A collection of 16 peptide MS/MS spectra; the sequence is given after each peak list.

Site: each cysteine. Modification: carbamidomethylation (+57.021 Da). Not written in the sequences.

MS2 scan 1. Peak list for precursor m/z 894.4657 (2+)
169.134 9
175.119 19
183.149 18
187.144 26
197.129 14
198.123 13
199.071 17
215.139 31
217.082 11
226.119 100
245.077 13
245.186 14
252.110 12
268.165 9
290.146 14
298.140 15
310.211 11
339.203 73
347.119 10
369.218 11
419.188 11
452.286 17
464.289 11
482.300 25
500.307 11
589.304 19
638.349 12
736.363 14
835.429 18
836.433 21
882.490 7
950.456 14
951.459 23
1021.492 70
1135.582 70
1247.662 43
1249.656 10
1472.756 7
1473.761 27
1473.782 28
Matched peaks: [(175.119, "y1"), (290.146, "y2"), (419.188, "y3"), (736.363, "y6"), (835.429, "y7"), (950.456, "y8"), (1021.492, "y9"), (1247.662, "y11"), (217.082, "b2"), (199.071, "b2-H2O"), (298.140, "b3-H2O"), (339.203, "internal PQL"), (452.286, "internal PQLL"), (638.349, "internal PQLLAD")]
Candidate: DTVPQLLADVFGIEDR (99%)
Cleavages seen: 9 of 15

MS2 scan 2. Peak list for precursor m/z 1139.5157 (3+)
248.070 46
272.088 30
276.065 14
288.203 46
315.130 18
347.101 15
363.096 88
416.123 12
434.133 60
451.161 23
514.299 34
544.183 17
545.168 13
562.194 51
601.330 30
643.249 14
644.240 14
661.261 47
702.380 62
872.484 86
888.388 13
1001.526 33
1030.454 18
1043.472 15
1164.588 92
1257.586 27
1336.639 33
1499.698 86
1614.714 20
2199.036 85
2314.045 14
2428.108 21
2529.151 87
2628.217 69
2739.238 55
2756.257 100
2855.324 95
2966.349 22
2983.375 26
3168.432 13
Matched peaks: [(288.203, "y2"), (514.299, "y4"), (601.330, "y5"), (702.380, "y6"), (872.484, "y8"), (1001.526, "y9"), (1164.588, "y10"), (1336.639, "y12"), (1499.698, "y13"), (1614.714, "y14"), (1043.472, "y17(2+)"), (2199.036, "y18"), (2314.045, "y19"), (2428.108, "y20"), (2529.151, "y21"), (2628.217, "y22"), (2756.257, "y23"), (2855.324, "y24"), (248.070, "b2"), (363.096, "b3"), (434.133, "b4"), (562.194, "b5"), (661.261, "b6"), (888.388, "b8"), (2739.238, "y23-NH3"), (416.123, "b4-H2O"), (544.183, "b5-H2O"), (545.168, "b5-NH3"), (643.249, "b6-H2O"), (644.240, "b6-NH3"), (276.065, "internal CD"), (315.130, "internal DAQ"), (347.101, "internal CDA")]
Candidate: SCDAQVQVTNDIREWDYGDYEGITSPEIR (99%)
Cleavages seen: 21 of 28

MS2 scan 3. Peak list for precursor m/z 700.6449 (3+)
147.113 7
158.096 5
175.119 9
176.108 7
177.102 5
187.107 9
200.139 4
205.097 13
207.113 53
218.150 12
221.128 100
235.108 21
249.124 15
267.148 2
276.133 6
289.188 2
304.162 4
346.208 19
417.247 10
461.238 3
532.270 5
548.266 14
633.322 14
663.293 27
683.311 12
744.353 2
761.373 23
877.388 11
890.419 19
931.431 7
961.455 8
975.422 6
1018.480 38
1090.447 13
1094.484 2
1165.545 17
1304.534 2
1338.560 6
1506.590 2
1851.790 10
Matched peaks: [(147.113, "y1"), (218.150, "y2"), (289.188, "y3"), (346.208, "y4"), (461.238, "y5"), (548.266, "y6"), (663.293, "y7"), (877.388, "y9"), (1851.790, "y16"), (249.124, "b2"), (931.431, "b7"), (1094.484, "b8"), (1338.560, "b10"), (200.139, "y2-H2O"), (744.353, "y8-H2O"), (221.128, "a2")]
Candidate: TFFTRYDYEDVDSDGAAK (99%)
Cleavages seen: 12 of 17

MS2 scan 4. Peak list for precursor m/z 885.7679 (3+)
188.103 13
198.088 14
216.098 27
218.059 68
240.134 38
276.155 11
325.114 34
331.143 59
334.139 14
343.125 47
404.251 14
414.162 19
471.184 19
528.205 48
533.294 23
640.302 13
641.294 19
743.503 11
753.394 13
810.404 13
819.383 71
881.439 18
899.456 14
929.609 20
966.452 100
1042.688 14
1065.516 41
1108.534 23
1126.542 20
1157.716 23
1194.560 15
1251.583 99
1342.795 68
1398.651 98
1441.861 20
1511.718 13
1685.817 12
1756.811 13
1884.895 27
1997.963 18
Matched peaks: [(276.155, "y2"), (404.251, "y3"), (533.294, "y4"), (819.383, "y7"), (966.452, "y8"), (1065.516, "y9"), (1194.560, "y10"), (1251.583, "y11"), (1398.651, "y12"), (1884.895, "y18"), (1997.963, "y19"), (216.098, "b2"), (899.456, "b11"), (198.088, "b2-H2O"), (343.125, "b4-NH3"), (414.162, "b5-NH3"), (471.184, "b6-NH3"), (528.205, "b7-NH3"), (640.302, "b8-H2O"), (641.294, "b8-NH3"), (753.394, "b9-H2O"), (810.404, "b10-H2O"), (881.439, "b11-H2O"), (1126.542, "b14-H2O"), (188.103, "a2"), (334.139, "internal FGE")]
Candidate: QSSGAGGLLGAASSIFGEVFGNDEKEK (99%)
Cleavages seen: 13 of 26

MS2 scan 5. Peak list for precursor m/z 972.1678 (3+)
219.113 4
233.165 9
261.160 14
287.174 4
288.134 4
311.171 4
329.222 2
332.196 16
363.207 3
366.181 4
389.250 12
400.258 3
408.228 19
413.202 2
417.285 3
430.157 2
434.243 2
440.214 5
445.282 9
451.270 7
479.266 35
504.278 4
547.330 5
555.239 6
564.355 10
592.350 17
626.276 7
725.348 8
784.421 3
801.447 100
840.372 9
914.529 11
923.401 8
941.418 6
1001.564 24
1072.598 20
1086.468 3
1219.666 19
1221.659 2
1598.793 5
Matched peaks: [(389.250, "y3"), (504.278, "y4"), (801.447, "y7"), (914.529, "y8"), (1001.564, "y9"), (1072.598, "y10"), (1219.666, "y11"), (1598.793, "y14"), (261.160, "b2"), (408.228, "b3"), (479.266, "b4"), (592.350, "b5"), (784.421, "y7-NH3"), (233.165, "a2"), (451.270, "a4"), (564.355, "a5"), (219.113, "internal FA"), (311.171, "internal PVN"), (332.196, "internal LFA"), (413.202, "internal PSID"), (430.157, "internal NEDA"), (440.214, "internal PVNE"), (445.282, "internal LFAI"), (555.239, "internal PVNED"), (626.276, "internal PVNEDA")]
Candidate: FLFAIPVNEDAVDTYFASLPSIDLTR (90%)
Cleavages seen: 12 of 25

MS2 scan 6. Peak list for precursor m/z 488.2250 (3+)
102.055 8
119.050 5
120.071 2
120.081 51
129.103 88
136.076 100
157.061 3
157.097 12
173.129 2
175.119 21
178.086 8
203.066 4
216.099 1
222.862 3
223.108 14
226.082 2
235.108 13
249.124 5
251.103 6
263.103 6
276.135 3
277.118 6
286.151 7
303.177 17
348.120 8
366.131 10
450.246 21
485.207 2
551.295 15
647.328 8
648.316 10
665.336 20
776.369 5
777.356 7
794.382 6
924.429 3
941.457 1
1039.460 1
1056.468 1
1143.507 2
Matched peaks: [(175.119, "y1"), (303.177, "y2"), (450.246, "y3"), (551.295, "y4"), (665.336, "y5"), (794.382, "y6"), (941.457, "y7"), (1056.468, "y8"), (1143.507, "y9"), (157.097, "b2"), (286.151, "y2-NH3"), (647.328, "y5-H2O"), (648.316, "y5-NH3"), (776.369, "y6-H2O"), (777.356, "y6-NH3"), (924.429, "y7-NH3"), (129.103, "a2"), (203.066, "internal SD"), (216.099, "internal NT"), (223.108, "internal YS-CO"), (235.108, "internal DF-CO"), (249.124, "internal TF"), (251.103, "internal YS"), (263.103, "internal DF"), (276.135, "internal FQ"), (277.118, "internal FE"), (348.120, "internal YSD-H2O"), (366.131, "internal YSD"), (102.055, "imm(E)"), (120.081, "imm(F)"), (136.076, "imm(Y)")]
Candidate: GVYSDFENTFQR (99%)
Cleavages seen: 10 of 11

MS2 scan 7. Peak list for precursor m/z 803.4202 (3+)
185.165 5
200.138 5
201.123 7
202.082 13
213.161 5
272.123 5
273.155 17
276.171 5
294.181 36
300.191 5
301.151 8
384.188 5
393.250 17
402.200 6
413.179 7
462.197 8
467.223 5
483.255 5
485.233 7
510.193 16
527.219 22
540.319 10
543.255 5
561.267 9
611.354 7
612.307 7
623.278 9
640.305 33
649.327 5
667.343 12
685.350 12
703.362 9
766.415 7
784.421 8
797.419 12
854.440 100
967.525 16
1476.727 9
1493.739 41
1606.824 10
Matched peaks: [(294.181, "y2"), (393.250, "y3"), (540.319, "y4"), (611.354, "y5"), (797.419, "y7"), (854.440, "y8"), (967.525, "y9"), (1493.739, "y15"), (1606.824, "y16"), (202.082, "b3"), (301.151, "b4"), (402.200, "b5"), (703.362, "b8"), (276.171, "y2-H2O"), (384.188, "b5-H2O"), (485.233, "b6-H2O"), (685.350, "b8-H2O"), (784.421, "b9-H2O"), (273.155, "a4"), (185.165, "internal LV-CO"), (201.123, "internal VT"), (213.161, "internal LV"), (300.191, "internal SLV"), (413.179, "internal PGSGN"), (527.219, "internal PGSGNN")]
Candidate: SGGVTTSLVLPGSGNNIGGEAFVFK (99%)
Cleavages seen: 13 of 24

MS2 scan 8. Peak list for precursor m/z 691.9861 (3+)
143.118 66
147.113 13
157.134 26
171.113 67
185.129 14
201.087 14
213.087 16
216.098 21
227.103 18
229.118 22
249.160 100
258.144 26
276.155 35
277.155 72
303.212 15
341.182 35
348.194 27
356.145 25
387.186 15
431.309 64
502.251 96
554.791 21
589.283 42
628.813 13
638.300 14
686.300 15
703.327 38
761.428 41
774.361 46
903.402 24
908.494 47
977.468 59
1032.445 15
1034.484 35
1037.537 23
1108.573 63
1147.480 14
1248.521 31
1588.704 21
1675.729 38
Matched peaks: [(147.113, "y1"), (276.155, "y2"), (502.251, "y4"), (589.283, "y5"), (703.327, "y6"), (774.361, "y7"), (903.402, "y8"), (1032.445, "y9"), (1147.480, "y10"), (1248.521, "y11"), (1588.704, "y14"), (1675.729, "y15"), (171.113, "b2"), (258.144, "y2-H2O"), (387.186, "y3-H2O"), (143.118, "a2"), (157.134, "internal AI-CO"), (185.129, "internal AI"), (201.087, "internal EA"), (213.087, "internal PD"), (227.103, "internal PE"), (229.118, "internal ID"), (341.182, "internal PDK"), (356.145, "internal PEE"), (686.300, "internal PDKTDE")]
Candidate: VAIDSPDKTDEEANSPEEK (99%)
Cleavages seen: 13 of 18

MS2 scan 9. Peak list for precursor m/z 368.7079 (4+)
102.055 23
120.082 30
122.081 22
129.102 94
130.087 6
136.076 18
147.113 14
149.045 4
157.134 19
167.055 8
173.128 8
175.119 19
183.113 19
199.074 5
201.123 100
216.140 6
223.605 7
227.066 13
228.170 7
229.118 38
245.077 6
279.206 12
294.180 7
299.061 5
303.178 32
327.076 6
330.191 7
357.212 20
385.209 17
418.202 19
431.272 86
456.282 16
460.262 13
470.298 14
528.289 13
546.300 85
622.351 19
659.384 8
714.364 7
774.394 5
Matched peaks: [(147.113, "y1"), (431.272, "y4"), (216.140, "y4(2+)"), (546.300, "y5"), (659.384, "y6"), (228.170, "b2"), (456.282, "b4"), (129.102, "y1-H2O"), (130.087, "y1-NH3"), (528.289, "y5-H2O"), (357.212, "internal KLD"), (470.298, "internal KLDL"), (102.055, "imm(E)")]
Candidate: VKLDLEDLDGARK (99%)
Cleavages seen: 6 of 12

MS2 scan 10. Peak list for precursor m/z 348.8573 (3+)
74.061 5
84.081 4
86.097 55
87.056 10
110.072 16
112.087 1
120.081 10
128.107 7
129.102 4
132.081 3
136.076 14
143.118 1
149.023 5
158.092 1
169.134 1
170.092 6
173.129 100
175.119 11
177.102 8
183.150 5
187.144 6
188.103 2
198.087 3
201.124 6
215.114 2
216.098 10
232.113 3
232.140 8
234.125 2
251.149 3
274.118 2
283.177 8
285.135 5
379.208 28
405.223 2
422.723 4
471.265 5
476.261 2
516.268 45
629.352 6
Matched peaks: [(175.119, "y1"), (232.140, "y2"), (379.208, "y3"), (516.268, "y4"), (629.352, "y5"), (422.723, "y8(2+)"), (201.124, "b2"), (158.092, "y1-NH3"), (215.114, "y2-NH3"), (173.129, "a2"), (198.087, "internal GGT-H2O"), (216.098, "internal GGT"), (251.149, "internal IH"), (285.135, "internal HF"), (74.061, "imm(T)"), (86.097, "imm(L/I)"), (110.072, "imm(H)"), (112.087, "imm(R-NH3)"), (120.081, "imm(F)")]
Candidate: SLGGTIHFGR (99%)
Cleavages seen: 6 of 9

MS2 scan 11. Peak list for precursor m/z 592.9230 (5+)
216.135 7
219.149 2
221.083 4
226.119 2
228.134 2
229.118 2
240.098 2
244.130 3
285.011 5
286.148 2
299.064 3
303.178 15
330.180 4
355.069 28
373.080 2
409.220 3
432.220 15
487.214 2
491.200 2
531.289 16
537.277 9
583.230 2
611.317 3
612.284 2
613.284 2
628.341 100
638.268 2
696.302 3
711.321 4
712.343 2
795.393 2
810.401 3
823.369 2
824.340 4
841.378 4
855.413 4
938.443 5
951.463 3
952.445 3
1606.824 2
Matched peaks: [(303.178, "y2"), (432.220, "y3"), (531.289, "y4"), (628.341, "y5"), (841.378, "b6"), (1606.824, "b13"), (286.148, "y2-NH3"), (611.317, "y5-NH3"), (240.098, "b2-NH3"), (491.200, "b4-NH3"), (638.268, "b5-NH3"), (823.369, "b6-H2O"), (824.340, "b6-NH3"), (951.463, "b7-H2O"), (952.445, "b7-NH3"), (795.393, "b13-NH3(2+)"), (216.135, "internal DK-CO"), (228.134, "internal NL"), (229.118, "internal LD"), (244.130, "internal DK")]
Candidate: QQNHFWKPVVNLDKLWSLVPVEQR (90%)
Cleavages seen: 6 of 23

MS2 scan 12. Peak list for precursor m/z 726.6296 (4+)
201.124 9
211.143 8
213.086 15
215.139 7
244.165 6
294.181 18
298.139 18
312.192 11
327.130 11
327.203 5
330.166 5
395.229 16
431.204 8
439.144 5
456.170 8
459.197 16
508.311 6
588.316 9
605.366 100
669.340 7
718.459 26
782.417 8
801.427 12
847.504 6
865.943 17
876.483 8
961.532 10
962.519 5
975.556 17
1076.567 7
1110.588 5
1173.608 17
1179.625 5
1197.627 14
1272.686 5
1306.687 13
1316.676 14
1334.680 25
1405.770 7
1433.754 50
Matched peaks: [(294.181, "y2"), (395.229, "y3"), (508.311, "y4"), (605.366, "y5"), (718.459, "y6"), (847.504, "y7"), (961.532, "y8"), (1076.567, "y9"), (1173.608, "y10"), (459.197, "b4"), (669.340, "b6"), (782.417, "b7"), (1110.588, "b11"), (1197.627, "b12"), (1334.680, "b13"), (1433.754, "b14"), (801.427, "b16(2+)"), (865.943, "b17(2+)"), (1179.625, "b12-H2O"), (1316.676, "b13-H2O"), (431.204, "a4"), (1306.687, "a13"), (201.124, "internal LS"), (211.143, "internal PI"), (213.086, "internal PD"), (215.139, "internal LT"), (298.139, "internal PAE"), (312.192, "internal PLT"), (327.130, "internal PDN"), (456.170, "internal EPDN")]
Candidate: SFSHPILGSALSHVPAEPDNELPLTFK (99%)
Cleavages seen: 17 of 26

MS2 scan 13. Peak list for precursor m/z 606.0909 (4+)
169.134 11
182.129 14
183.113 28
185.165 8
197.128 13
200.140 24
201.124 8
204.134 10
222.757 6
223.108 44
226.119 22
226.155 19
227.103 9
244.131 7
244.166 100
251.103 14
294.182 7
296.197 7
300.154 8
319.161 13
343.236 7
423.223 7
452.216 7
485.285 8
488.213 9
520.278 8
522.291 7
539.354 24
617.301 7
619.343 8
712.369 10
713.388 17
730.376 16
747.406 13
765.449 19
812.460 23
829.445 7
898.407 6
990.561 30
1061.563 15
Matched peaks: [(244.166, "y2"), (343.236, "y3"), (539.354, "y5"), (765.449, "y7"), (990.561, "y9"), (747.406, "b6"), (226.155, "y2-H2O"), (488.213, "b4-H2O"), (730.376, "b6-NH3"), (829.445, "b7-NH3"), (200.140, "a2"), (169.134, "internal PV-CO"), (197.128, "internal PV"), (226.119, "internal PQ"), (227.103, "internal PE"), (244.131, "internal DK"), (296.197, "internal PVV"), (423.223, "internal PEPV"), (452.216, "internal PQPE"), (520.278, "internal YDKL"), (522.291, "internal PEPVV"), (619.343, "internal PEPVVP")]
Candidate: QVYDKLVADGTIKPQPEPVVPK (90%)
Cleavages seen: 6 of 21

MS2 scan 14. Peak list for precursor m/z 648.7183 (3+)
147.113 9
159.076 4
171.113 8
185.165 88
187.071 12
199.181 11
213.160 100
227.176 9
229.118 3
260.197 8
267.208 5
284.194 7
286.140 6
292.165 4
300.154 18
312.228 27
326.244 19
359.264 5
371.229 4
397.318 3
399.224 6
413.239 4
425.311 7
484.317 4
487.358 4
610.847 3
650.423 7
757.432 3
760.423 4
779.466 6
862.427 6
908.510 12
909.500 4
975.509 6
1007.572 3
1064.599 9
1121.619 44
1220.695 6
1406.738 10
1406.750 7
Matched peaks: [(147.113, "y1"), (260.197, "y2"), (359.264, "y3"), (487.358, "y4"), (650.423, "y5"), (779.466, "y6"), (908.510, "y7"), (1007.572, "y8"), (1064.599, "y9"), (1121.619, "y10"), (1220.695, "y11"), (610.847, "y11(2+)"), (1406.750, "y13"), (760.423, "y14(2+)"), (213.160, "b2"), (312.228, "b3"), (425.311, "b4"), (185.165, "a2"), (397.318, "a4"), (159.076, "internal GE-CO"), (171.113, "internal LG"), (187.071, "internal GE"), (199.181, "internal LL-CO"), (227.176, "internal LL"), (229.118, "internal EV"), (286.140, "internal GEV"), (292.165, "internal YK"), (300.154, "internal LGE"), (326.244, "internal LVL"), (399.224, "internal LGEV"), (413.239, "internal LLGE")]
Candidate: VLVLLGEVGGVEEYKVIK (99%)
Cleavages seen: 15 of 17

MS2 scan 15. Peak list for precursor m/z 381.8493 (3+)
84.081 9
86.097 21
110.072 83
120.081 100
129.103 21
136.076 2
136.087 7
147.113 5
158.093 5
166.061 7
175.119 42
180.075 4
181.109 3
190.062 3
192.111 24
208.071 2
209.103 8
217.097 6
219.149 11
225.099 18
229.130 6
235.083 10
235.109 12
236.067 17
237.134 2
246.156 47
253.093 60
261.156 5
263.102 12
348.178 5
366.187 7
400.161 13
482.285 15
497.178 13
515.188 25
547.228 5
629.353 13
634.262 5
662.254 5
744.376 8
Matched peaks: [(175.119, "y1"), (246.156, "y2"), (192.111, "y3(2+)"), (482.285, "y4"), (629.353, "y5"), (744.376, "y6"), (253.093, "b2"), (400.161, "b3"), (515.188, "b4"), (662.254, "b5"), (158.093, "y1-NH3"), (229.130, "y2-NH3"), (366.187, "y3-NH3"), (235.083, "b2-H2O"), (497.178, "b4-H2O"), (225.099, "a2"), (634.262, "a5"), (181.109, "internal HA-CO"), (209.103, "internal HA"), (235.109, "internal FD-CO"), (237.134, "internal VH"), (263.102, "internal FD"), (547.228, "internal HFDF"), (110.072, "imm(H)"), (120.081, "imm(F)")]
Candidate: DHFDFVHAR (99%)
Cleavages seen: 7 of 8

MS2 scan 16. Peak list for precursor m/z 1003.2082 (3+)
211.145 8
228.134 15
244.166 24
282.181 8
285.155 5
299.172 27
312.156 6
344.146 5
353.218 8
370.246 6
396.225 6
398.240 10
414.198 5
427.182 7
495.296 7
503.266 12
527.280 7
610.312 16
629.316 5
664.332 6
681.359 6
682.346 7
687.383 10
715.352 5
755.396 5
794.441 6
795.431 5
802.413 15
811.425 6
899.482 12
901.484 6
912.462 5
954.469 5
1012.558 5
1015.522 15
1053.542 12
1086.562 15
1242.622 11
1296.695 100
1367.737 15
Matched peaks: [(244.166, "y2"), (503.266, "y4"), (687.383, "y6"), (802.413, "y7"), (901.484, "y8"), (1015.522, "y9"), (1086.562, "y10"), (1296.695, "y12"), (1367.737, "y13"), (228.134, "b2"), (299.172, "b3"), (398.240, "b4"), (527.280, "b5"), (899.482, "b9"), (1012.558, "b10"), (1242.622, "b12"), (610.312, "b6-H2O"), (811.425, "b8-NH3"), (370.246, "a4"), (211.145, "internal PL"), (282.181, "internal LAP"), (285.155, "internal NAV"), (344.146, "internal LDD"), (353.218, "internal ALAP"), (396.225, "internal PLAN"), (414.198, "internal NAVE"), (495.296, "internal PLANV")]
Candidate: INAVETSLALDDLTALAPLANVDAICVPK (99%)
Cleavages seen: 16 of 28

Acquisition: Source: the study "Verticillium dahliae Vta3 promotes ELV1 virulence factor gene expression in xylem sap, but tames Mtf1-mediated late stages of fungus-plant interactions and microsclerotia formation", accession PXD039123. Taxon: Verticillium dahliae JR2. Proteolysis: trypsin. Mass spectrometer: Q Exactive HF. The peak lists were processed by MaxQuant, which moves fragments of known charge to their 1+ m/z.